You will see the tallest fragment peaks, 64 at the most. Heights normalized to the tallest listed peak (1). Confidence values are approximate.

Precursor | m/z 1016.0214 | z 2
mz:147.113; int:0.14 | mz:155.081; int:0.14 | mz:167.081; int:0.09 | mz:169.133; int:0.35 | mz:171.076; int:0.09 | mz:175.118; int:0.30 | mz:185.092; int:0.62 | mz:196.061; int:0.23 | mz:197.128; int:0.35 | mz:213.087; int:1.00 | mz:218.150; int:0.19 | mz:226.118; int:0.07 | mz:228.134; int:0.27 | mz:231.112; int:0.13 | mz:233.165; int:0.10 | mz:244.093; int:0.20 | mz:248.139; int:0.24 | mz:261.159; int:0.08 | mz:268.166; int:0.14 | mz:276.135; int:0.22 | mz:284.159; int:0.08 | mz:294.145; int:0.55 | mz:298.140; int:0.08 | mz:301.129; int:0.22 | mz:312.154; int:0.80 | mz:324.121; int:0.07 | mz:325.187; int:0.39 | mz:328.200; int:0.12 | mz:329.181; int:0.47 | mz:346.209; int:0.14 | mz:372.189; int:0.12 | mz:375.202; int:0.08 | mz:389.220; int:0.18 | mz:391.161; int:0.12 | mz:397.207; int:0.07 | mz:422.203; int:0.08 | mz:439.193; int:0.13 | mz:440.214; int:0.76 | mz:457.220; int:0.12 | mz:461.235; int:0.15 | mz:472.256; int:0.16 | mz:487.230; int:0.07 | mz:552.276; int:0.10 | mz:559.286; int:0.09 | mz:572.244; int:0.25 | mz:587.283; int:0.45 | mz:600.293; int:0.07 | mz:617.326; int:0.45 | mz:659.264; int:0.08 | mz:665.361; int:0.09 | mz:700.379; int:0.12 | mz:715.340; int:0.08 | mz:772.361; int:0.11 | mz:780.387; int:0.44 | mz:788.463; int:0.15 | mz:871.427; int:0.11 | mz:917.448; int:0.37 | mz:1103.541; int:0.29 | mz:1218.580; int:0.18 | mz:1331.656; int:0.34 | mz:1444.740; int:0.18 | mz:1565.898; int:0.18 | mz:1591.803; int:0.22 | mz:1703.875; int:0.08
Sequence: DPVQFIIDSVHYGVDQAK (prob. 99%)
Monoisotopic mass: 2030.0109 Da | Matched intensity: 80% | Backbone bonds with an ion: 14 of 17 | Source protein: EF-hand domain-containing protein (CHLRE_01g034550v5, A0A2K3E6Z0) | Taxon: Chlamydomonas reinhardtii | Observed mass: 2030.028 Da | Order taken from the database: D1-P2, S9-V10, G13-V14
Fragment matches: 147.11 is y1, 169.13 is int(PV-CO), 185.09 is a2, 197.13 is int(PV), 213.09 is b2, 218.15 is y2, 228.13 is int(VQ), 233.17 is int(FI-CO), 244.09 is int(DQ), 248.14 is int(QF-CO), 261.16 is int(FI), 276.14 is int(QF), 284.16 is a3, 294.15 is b3-H2O, 301.13 is int(HY), 312.15 is b3, 325.19 is int(PVQ), 328.20 is y3-H2O, 329.18 is y3-NH3, 346.21 is y3, 375.20 is int(VQF), 389.22 is int(QFI), 422.20 is b4-H2O, 439.19 is int(DSVH), 440.21 is b4, 457.22 is int(VHYG), 461.24 is y4, 472.26 is int(PVQF), 487.23 is int(SVHY), 552.28 is y10++, 559.29 is a5, 587.28 is b5, 600.29 is y6-NH3, 617.33 is y6, 780.39 is y7, 917.45 is y8, 1103.54 is y10, 1218.58 is y11, 1331.66 is y12, 1444.74 is y13, 1591.80 is y14

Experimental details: Material from Chlamydomonas reinhardtii was analysed. Sample details: strain: M32; genotype: wild type; material: isolated cilia. Digestion: trypsin. Recorded with HCD fragmentation (instrument: Q Exactive HF).